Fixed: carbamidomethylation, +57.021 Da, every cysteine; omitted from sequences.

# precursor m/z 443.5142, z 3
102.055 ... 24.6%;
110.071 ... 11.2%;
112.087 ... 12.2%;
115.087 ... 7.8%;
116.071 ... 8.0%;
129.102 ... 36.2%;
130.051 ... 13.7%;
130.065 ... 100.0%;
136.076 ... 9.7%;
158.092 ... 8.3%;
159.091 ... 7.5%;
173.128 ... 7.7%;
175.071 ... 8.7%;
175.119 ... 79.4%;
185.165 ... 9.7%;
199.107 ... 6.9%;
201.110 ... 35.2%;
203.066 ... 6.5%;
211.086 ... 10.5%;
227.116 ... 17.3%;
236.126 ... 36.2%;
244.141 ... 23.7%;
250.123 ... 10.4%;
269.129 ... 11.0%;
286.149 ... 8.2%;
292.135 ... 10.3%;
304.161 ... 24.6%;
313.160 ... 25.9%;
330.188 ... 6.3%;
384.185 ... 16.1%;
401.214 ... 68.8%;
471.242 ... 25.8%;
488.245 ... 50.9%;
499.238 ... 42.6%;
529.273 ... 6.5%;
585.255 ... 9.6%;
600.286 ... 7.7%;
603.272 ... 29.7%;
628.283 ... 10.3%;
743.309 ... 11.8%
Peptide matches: {"SRS(ph)WEDSPER": "98%"}
PTMs: phosphorylation on S3 | Elemental formula: C51H78N17O23P | Calculated monoisotopic mass: 1327.5194 Da | Precursor error: +1.0 ppm | Backbone bonds with an ion: 6 of 9 | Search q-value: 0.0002 | From protein: Tight junction protein 2 (TJP2, Q9UDY2) | Species: Homo sapiens | Precursor neutral mass: 1327.521 Da | Residues the ladder does not order: S1-R2, S3-E5
Assignments:
102.055: Imm-E
112.087: Imm-R-NH3
158.092: y1-NH3
159.091: Imm-W
175.071: internal DS-CO
175.119: y1
201.110: y3++
203.066: internal DS
227.116: b2-NH3
244.141: b2
250.123: b4-H3PO4++
286.149: y2-H2O
304.161: y2
313.160: b3-H3PO4
384.185: y3-NH3
401.214: y3
488.245: y4
499.238: b4-H3PO4
603.272: y5
628.283: b5-H3PO4
743.309: b6-H3PO4

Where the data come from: The sample under study is from Homo sapiens. Sample details: health: multiple myeloma; strain: AMO-1; extract: phosphopeptide enrichment (Fe3+-IMAC). Peptides were produced with trypsin as the protease. Acquired on Q Exactive Plus with HCD.